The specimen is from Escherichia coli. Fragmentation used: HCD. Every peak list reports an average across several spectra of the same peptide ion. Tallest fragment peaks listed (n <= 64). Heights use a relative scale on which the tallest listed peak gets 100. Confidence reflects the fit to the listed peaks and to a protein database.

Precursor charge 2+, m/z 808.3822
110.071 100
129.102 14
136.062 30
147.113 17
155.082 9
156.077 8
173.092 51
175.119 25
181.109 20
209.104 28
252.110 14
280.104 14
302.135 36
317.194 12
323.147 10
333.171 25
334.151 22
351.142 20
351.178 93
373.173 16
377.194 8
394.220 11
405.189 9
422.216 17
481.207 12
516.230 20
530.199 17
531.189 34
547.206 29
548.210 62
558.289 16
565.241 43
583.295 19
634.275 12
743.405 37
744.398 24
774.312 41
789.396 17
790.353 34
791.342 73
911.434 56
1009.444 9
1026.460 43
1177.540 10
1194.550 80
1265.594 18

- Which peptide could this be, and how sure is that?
  VNHAPAN(+0.98)AQEHEAAR
Match confidence: 0.99

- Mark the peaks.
  175.119: y1+, 317.194: y3+, 583.295: y5+, 911.434: y8+, 1026.460: y9+, 1194.550: y11+, 1265.594: y12+, 351.178: b3+, 422.216: b4+, 1009.444: y9-NH3+, 333.171: b3-H2O+, 334.151: b3-NH3+, 405.189: b4-NH3+, 394.220: a4+, 181.109: HA-CO internal, 209.104: HA internal, 252.110: NH internal, 323.147: NHA internal, 377.194: HAPA internal, 110.071: immonium H